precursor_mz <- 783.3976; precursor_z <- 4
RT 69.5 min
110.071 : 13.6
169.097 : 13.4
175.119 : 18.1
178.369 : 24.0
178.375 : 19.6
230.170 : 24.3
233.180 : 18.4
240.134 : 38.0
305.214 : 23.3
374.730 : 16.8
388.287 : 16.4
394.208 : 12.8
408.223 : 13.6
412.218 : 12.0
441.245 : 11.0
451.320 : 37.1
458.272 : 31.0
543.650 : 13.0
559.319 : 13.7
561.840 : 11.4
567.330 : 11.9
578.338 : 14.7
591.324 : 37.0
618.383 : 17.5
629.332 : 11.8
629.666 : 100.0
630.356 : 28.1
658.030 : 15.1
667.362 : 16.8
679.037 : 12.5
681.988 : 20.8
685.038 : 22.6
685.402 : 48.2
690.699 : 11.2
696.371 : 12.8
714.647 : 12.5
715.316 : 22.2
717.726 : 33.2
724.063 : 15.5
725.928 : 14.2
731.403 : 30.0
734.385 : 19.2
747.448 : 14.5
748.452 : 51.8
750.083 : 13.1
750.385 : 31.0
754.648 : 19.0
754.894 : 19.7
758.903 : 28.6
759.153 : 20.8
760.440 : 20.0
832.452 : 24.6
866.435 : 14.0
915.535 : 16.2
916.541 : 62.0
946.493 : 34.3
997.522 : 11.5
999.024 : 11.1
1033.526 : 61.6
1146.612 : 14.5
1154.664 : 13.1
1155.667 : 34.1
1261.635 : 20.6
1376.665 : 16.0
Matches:
1) (tmtpro)-QK(tmtpro)EAGLSQS(ph)HDDLSNTTATPSVR, probability 0.80
2) (tmtpro)-QK(tmtpro)EAGLS(ph)QSHDDLSNTTATPSVR, probability 0.15
The site of the modification is ambiguous.
Fragment annotation (top candidate):
110.071 : 13.6 (imm(H))
169.097 : 13.4 (?)
175.119 : 18.1 (y1)
178.369 : 24.0 (?)
178.375 : 19.6 (?)
230.170 : 24.3 (?)
233.180 : 18.4 (?)
240.134 : 38.0 (?)
305.214 : 23.3 (intact tag)
374.730 : 16.8 (?)
388.287 : 16.4 (?)
394.208 : 12.8 (?)
408.223 : 13.6 (?)
412.218 : 12.0 (?)
441.245 : 11.0 (y4-NH3)
451.320 : 37.1 (?)
458.272 : 31.0 (y4)
543.650 : 13.0 (?)
559.319 : 13.7 (y5)
561.840 : 11.4 (b5++)
567.330 : 11.9 (?)
578.338 : 14.7 (?)
591.324 : 37.0 (?)
618.383 : 17.5 (b6++)
629.332 : 11.8 (?)
629.666 : 100.0 (?)
630.356 : 28.1 (y6)
658.030 : 15.1 (?)
667.362 : 16.8 (?)
679.037 : 12.5 (?)
681.988 : 20.8 (?)
685.038 : 22.6 (?)
685.402 : 48.2 (?)
690.699 : 11.2 (?)
696.371 : 12.8 (?)
714.647 : 12.5 (?)
715.316 : 22.2 (?)
717.726 : 33.2 (?)
724.063 : 15.5 (?)
725.928 : 14.2 (b8++)
731.403 : 30.0 (y7)
734.385 : 19.2 (?)
747.448 : 14.5 (?)
748.452 : 51.8 (?)
750.083 : 13.1 (?)
750.385 : 31.0 (?)
754.648 : 19.0 (?)
754.894 : 19.7 (?)
758.903 : 28.6 (precursor-H3PO4++++)
759.153 : 20.8 (precursor-H3PO4++++ isotope)
760.440 : 20.0 (b9-H3PO4++)
832.452 : 24.6 (y8)
866.435 : 14.0 (?)
915.535 : 16.2 (?)
916.541 : 62.0 (?)
946.493 : 34.3 (y9)
997.522 : 11.5 (?)
999.024 : 11.1 (?)
1033.526 : 61.6 (y10)
1146.612 : 14.5 (y11)
1154.664 : 13.1 (?)
1155.667 : 34.1 (?)
1261.635 : 20.6 (y12)
1376.665 : 16.0 (y13)

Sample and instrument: Species sampled: Mus musculus. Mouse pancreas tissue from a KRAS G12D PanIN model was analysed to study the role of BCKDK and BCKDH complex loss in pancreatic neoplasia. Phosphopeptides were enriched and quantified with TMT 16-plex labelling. Digestion was done with trypsin. Recorded with HCD fragmentation (instrument: Orbitrap Fusion Lumos).